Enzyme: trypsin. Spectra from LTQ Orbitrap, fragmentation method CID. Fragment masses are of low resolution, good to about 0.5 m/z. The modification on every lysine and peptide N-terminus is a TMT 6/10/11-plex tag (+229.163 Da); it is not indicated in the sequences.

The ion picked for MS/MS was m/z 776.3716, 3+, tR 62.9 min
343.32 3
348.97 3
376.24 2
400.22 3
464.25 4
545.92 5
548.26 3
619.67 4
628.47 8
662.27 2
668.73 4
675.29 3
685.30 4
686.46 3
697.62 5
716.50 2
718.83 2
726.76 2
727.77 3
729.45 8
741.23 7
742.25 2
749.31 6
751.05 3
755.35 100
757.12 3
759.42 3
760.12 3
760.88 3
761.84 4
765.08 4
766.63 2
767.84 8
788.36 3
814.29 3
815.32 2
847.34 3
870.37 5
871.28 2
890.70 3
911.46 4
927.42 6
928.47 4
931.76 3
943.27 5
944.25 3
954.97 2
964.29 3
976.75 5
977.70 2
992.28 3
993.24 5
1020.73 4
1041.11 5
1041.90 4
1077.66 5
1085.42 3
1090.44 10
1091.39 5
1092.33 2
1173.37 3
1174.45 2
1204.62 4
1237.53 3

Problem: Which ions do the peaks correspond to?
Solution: [(548.26, "y4"), (685.30, "y5 +H"), (814.29, "y6 +E"), (943.27, "y7 +E"), (729.45, "y11(2+)"), (964.29, "y15(2+)"), (400.22, "b2 +AV"), (741.23, "b5 +PMI"), (870.37, "b6 +E"), (927.42, "b7 +G"), (1090.44, "y8 or b8"), (742.25, "b5 iso1"), (871.28, "b6 iso1"), (928.47, "b7 iso1"), (944.25, "y7 iso1")]

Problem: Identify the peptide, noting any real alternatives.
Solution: AVPMIEGYM[Oxidation]FEEHEMIR [0.99]